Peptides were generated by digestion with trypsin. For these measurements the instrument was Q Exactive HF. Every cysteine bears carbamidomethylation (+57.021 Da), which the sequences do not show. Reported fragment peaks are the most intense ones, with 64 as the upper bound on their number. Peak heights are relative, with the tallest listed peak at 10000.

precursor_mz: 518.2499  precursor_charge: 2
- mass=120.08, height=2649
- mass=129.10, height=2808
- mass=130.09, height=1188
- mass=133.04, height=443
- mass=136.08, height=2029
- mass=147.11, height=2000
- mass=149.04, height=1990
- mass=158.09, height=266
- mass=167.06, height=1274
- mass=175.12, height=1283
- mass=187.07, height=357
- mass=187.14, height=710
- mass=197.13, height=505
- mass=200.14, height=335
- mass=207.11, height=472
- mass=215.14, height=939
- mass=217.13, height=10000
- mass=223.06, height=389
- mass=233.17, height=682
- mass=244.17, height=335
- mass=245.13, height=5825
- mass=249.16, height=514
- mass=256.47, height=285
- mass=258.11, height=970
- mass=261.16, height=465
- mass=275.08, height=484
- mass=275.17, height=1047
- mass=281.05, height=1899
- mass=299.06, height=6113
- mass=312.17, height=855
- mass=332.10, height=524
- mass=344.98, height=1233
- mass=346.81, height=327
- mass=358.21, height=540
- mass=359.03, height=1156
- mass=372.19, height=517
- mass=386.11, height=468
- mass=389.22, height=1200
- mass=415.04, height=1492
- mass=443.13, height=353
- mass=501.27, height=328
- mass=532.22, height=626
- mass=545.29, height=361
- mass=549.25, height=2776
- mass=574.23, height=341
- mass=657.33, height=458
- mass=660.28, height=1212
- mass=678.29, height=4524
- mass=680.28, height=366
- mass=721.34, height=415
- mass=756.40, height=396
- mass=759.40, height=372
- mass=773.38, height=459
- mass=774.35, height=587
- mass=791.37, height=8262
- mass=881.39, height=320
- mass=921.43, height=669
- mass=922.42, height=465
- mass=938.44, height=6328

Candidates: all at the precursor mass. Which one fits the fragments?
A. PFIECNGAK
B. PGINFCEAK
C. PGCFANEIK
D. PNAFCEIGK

Candidate A. Matches among the b and y ions: 9 for A, 2 for B, 2 for C and 2 for D.

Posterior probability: 99%
Labelled peaks:
147.11	y1
275.17	y3
389.22	y4
549.25	y5
678.29	y6
791.37	y7
938.44	y8
245.13	b2
358.21	b3
129.10	y1-H2O
130.09	y1-NH3
200.14	y2-H2O
372.19	y4-NH3
532.22	y5-NH3
660.28	y6-H2O
774.35	y7-NH3
217.13	a2
233.17	int. FI-CO
261.16	int. FI
275.08	int. CN
332.10	int. CNG
120.08	immonium F
133.04	immonium C(cam)